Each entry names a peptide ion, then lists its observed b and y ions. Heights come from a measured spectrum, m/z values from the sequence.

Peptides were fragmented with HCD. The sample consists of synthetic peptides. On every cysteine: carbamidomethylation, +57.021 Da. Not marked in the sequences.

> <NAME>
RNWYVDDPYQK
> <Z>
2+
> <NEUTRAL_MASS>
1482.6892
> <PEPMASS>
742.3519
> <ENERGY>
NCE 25
m/z	norm. int. [%]	ion
147.113	7	y1
275.171	9	y2
438.235	3	y3
457.231	1	b3
475.212	1	b7^2
523.738	7	b8^2
535.287	100	y4
605.270	1	b9^2
620.294	3	b4
650.314	16	y5
669.299	1	b10^2
719.362	5	b5
765.341	2	y6
834.389	23	b6
864.410	1	y7
949.416	94	b7
1046.469	2	b8
1209.532	10	b9
1337.591	6	b10

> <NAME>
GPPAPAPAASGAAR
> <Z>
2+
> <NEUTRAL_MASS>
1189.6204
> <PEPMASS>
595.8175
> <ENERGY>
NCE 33
m/z	norm. int. [%]	ion
155.081	30	b2
175.119	1	y1
252.134	34	b3
323.171	25	b4
350.690	10	y8^2
420.224	2	b5
434.735	5	y10^2
491.261	4	b6
518.780	1	y12^2
532.284	2	y6
567.307	9	y13^2
603.321	1	y7
700.374	17	y8
771.411	4	y9
868.464	100	y10
939.501	12	y11
1036.553	49	y12

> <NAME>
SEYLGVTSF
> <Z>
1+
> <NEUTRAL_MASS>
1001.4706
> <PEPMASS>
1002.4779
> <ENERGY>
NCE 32
m/z	norm. int. [%]	ion
166.086	8	y1
217.082	70	b2
253.118	21	y2
354.166	15	y3
380.145	100	b3
453.234	1	y4
493.229	9	b4
510.256	2	y5
550.251	31	b5
623.340	3	y6
649.319	7	b6
750.367	3	b7

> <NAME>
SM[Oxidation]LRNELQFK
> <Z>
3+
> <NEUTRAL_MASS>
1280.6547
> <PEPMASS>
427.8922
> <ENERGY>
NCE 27
m/z	norm. int. [%]	ion
147.113	11	y1
235.075	13	b2
252.634	3	b4^2
268.166	1	y4^2
294.181	15	y2
309.655	2	b5^2
374.176	6	b6^2
422.240	9	y3
467.759	14	y7^2
504.260	2	b4
524.301	100	y8^2
535.324	9	y4
597.819	18	y9^2
618.303	2	b5
664.366	2	y5
747.345	5	b6
778.409	3	y6
860.429	2	b7

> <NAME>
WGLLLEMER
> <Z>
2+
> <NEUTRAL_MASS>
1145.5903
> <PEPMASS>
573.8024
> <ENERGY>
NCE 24
m/z	norm. int. [%]	ion
175.119	10	y1
244.108	60	b2
357.192	64	b3
435.202	18	y3
452.252	5	y7^2
470.276	19	b4
564.245	48	y4
583.360	10	b5
677.329	100	y5
790.413	86	y6
903.497	42	y7
960.518	56	y8